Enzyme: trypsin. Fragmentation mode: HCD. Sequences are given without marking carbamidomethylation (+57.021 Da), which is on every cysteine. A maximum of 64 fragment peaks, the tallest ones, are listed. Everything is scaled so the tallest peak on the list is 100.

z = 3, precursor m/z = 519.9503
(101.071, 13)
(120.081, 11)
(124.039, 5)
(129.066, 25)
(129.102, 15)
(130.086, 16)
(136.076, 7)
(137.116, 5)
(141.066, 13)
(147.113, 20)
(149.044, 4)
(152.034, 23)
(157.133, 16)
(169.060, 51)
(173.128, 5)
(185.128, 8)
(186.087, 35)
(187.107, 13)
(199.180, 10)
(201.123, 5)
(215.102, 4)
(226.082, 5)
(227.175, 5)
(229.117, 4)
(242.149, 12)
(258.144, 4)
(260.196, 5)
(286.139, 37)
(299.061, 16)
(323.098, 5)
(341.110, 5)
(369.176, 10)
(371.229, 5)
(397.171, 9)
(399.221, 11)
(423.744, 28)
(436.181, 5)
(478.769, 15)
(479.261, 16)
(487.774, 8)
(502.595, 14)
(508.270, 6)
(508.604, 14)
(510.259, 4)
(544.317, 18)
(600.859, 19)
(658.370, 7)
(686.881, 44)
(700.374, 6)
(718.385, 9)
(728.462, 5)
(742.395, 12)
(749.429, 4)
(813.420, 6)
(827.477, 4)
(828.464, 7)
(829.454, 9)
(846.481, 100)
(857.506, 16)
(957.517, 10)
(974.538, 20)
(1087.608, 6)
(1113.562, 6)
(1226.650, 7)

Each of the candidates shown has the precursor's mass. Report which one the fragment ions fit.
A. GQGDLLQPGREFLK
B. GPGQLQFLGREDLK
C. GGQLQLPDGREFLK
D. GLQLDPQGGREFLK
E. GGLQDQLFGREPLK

GQGDLLQPGREFLK, labeled A. The b and y ions that match come to 12 for A, 2 for B, 4 for C, 3 for D and 6 for E.

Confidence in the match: 99%
Fragment annotation: y(7) (846.481), b(2)-NH3 (169.060), y(12)++ (686.881), internal GDL (286.139), b(2) (186.087), y(7)++ (423.744), y(8) (974.538), y(1) (147.113), y(10)++ (600.859), y(9)++ (544.317), y(8)-NH3++ (479.261), y(1)-NH3 (130.086), y(8)-H2O++ (478.769), y(1)-H2O (129.102), Q immonium (101.071), internal LQ (242.149), y(13)-NH3++ (742.395), F immonium (120.081), internal GDLL (399.221), internal LL-CO (199.180), y(8)-NH3 (957.517), y(7)-NH3 (829.454), y(8)++ (487.774), y(11)++ (658.370), y(7)-H2O (828.464), internal PGREFL (700.374), internal DL-CO (201.123), y(2) (260.196), b(3)-NH3 (226.082), internal LL (227.175), b(4)-NH3 (341.110), internal DL (229.117), y(6) (749.429)